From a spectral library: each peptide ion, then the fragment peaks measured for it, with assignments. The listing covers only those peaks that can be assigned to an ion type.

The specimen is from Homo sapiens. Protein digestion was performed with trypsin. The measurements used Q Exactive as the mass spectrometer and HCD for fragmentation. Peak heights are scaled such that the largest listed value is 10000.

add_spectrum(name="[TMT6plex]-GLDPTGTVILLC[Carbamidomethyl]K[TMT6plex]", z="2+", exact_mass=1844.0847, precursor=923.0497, Mz=[230.170, 287.192, 372.281, 376.276, 400.276, 515.303, 536.306, 569.330, 649.391, 762.474, 871.472, 970.544, 1083.625, 1196.710, 1330.799, 1331.800], h=[5825, 1296, 1154, 2174, 1139, 10000, 1421, 384, 1632, 1478, 895, 880, 771, 507, 1669, 1770], label=["intact tag", "b1", "a2", "y1", "b2", "b3", "y2", "PTGTVI internal", "y3", "y4", "b7", "b8", "b9", "b10", "y10", "y10 M+1"])
Estimated confidence: confident, 99%

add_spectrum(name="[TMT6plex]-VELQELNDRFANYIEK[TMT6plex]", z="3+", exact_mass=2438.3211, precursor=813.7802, Mz=[120.081, 230.170, 301.244, 329.239, 376.276, 430.287, 458.281, 505.319, 571.366, 618.403, 635.361, 663.865, 699.425, 781.470, 800.473, 806.439, 808.110, 828.467, 829.939, 895.510, 911.470, 941.552, 966.548, 991.531, 1032.533, 1056.053, 1113.611, 1170.621], h=[809, 10000, 2374, 2610, 3682, 912, 4333, 2803, 2014, 1780, 2947, 726, 2554, 1002, 561, 982, 562, 3435, 912, 955, 676, 1340, 902, 895, 753, 1212, 964, 1373], label=["imm F", "intact tag", "a1", "b1", "y1", "a2", "b2", "y2", "b3", "y3", "y8++", "b9++", "b4", "y4", "a5", "y11++", "precursor-NH3+++", "b5", "b12++", "y5", "b13++", "b6", "y6", "y14++", "b15++", "y15++", "y7", "b8"])
Estimated confidence: confident, 99%

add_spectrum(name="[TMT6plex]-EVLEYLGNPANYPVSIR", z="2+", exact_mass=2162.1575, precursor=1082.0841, Mz=[175.119, 201.123, 230.170, 283.139, 331.218, 359.212, 375.234, 430.285, 446.203, 458.281, 543.369, 554.330, 571.361, 672.412, 700.407, 734.418, 835.475, 848.460, 863.471, 976.556, 1016.549, 1033.581, 1130.594, 1147.618, 1187.615, 1300.697, 1429.754, 1463.754, 1592.806, 1705.889, 1804.962], h=[2996, 560, 5786, 1768, 3467, 10000, 580, 3433, 587, 8774, 1158, 1436, 6792, 1743, 9014, 1411, 1332, 1027, 5137, 2473, 5630, 1854, 1490, 3303, 5474, 4192, 1024, 3435, 3418, 2112, 1460], label=["y1", "SI internal", "intact tag", "NPA internal", "a1", "b1", "y3", "a2", "PANY internal", "b2", "a3", "y5-NH3", "b3", "a4", "b4", "y6", "a5", "y7", "b5", "b6", "y9", "b7", "y10", "b8", "y11", "y12", "b11", "y13", "b12", "y15", "y16"])
Estimated confidence: confident, 99%

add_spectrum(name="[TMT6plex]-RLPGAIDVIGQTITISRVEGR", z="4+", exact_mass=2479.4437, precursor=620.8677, Mz=[175.119, 186.087, 230.170, 232.140, 362.737, 476.792, 482.329, 526.327, 566.327, 582.868, 611.380, 636.403, 650.348, 658.867, 675.408, 686.357, 715.409, 724.466, 725.934, 764.944, 799.443, 822.458, 900.490, 935.550, 952.577, 1051.647], h=[816, 639, 1572, 2720, 992, 10000, 966, 3127, 758, 1221, 1075, 1041, 630, 3381, 876, 1126, 1703, 833, 648, 1488, 817, 1148, 2065, 759, 2012, 655], label=["y1", "GQ internal", "intact tag", "y2", "b5++", "b7++", "b2-NH3", "b8++", "y10++", "b9++", "b10++", "b4-NH3", "y12-NH3++", "y12++", "b11++", "y6-NH3", "y13++", "b5", "b12++", "y14++", "y7-NH3", "y15++", "y8-NH3", "b7-NH3", "b7", "b8"])
Estimated confidence: confident, 99%

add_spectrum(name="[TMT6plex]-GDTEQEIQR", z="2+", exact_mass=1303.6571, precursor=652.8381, Mz=[158.092, 175.119, 230.170, 286.150, 287.191, 303.178, 402.219, 416.260, 503.267, 545.306, 604.314, 632.309, 643.831, 656.337, 673.362, 732.376, 760.366, 802.404, 861.409, 889.409, 903.454, 1002.493, 1018.474], h=[507, 6595, 5040, 2984, 685, 688, 5533, 3521, 2048, 570, 1869, 5214, 857, 563, 2362, 721, 5560, 638, 2961, 10000, 6326, 963, 824], label=["y1-NH3", "y1", "intact tag", "y2-NH3", "b1", "y2", "b2", "y3", "b3", "y4", "a4", "b4", "precursor-H2O++", "y5-NH3", "y5", "a5", "b5", "y6", "a6", "b6", "y7", "b7", "y8"])
Estimated confidence: confident, 99%

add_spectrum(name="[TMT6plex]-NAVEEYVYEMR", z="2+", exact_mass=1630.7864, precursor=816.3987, Mz=[136.076, 158.092, 175.119, 230.170, 289.133, 293.113, 306.159, 316.218, 344.213, 387.254, 415.250, 514.318, 643.361, 772.404, 860.393, 935.465, 989.444, 1034.536, 1118.481, 1217.554, 1288.581], h=[2859, 1104, 2537, 10000, 1177, 933, 4011, 1440, 3831, 1227, 2079, 1833, 1855, 3914, 1294, 3223, 1075, 2025, 997, 951, 1406], label=["imm Y", "y1-NH3", "y1", "intact tag", "y2-NH3", "EY internal", "y2", "a1", "b1", "a2", "b2", "b3", "b4", "b5", "y6", "b6", "y7", "b7", "y8", "y9", "y10"])
Estimated confidence: confident, 99%